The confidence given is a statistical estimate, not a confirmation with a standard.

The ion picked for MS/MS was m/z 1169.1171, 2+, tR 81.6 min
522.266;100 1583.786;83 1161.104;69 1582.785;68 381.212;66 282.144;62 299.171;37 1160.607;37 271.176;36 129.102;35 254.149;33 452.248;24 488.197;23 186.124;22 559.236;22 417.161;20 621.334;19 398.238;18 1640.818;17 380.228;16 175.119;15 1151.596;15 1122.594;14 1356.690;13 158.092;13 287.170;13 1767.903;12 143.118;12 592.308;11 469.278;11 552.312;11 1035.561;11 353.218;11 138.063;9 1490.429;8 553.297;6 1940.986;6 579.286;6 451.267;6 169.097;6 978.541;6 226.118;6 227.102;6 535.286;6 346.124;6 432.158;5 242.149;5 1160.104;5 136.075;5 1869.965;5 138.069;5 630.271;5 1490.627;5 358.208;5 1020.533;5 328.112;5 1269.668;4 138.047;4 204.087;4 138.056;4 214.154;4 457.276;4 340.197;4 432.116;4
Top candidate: unassigned

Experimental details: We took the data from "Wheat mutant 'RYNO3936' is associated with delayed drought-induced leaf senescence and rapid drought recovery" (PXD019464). The analysed material came from Triticum aestivum. Conditions of this sample: material: leaf. The protease here was trypsin. Instrument of acquisition: Orbitrap Fusion.